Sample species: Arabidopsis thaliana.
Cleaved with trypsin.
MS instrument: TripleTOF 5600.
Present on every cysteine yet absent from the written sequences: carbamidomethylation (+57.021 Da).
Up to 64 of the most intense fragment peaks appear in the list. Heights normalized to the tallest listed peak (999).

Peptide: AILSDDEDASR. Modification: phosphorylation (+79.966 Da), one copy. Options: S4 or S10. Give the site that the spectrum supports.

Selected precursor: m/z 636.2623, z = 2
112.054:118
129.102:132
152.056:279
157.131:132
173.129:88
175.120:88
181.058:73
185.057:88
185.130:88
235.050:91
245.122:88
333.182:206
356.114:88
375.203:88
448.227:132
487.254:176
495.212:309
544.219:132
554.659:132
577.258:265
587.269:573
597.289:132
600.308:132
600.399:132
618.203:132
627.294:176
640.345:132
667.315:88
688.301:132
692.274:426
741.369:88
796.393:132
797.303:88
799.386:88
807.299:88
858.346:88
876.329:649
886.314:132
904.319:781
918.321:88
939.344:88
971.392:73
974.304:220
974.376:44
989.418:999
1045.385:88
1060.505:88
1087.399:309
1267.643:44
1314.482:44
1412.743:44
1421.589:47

Supporting ion data: y3 at 333.182, y5 at 577.258 and y6 at 692.274. Fit: S4, not S10. The site is S4, that is, AILS[Phospho]DDEDASR.

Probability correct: 99%
What each peak is:
ion	m/z
y9-H3PO4	989.418
y8-H3PO4	876.329
parent-H3PO4++	587.269
y6	692.274
y9-H3PO4++	495.212
y9	1087.399
y5	577.258
y8	974.304
y3	333.182
a2	157.131
b6-H3PO4	597.289
y1	175.120
b2	185.130
y2-NH3	245.122
y7	807.299
b8	939.344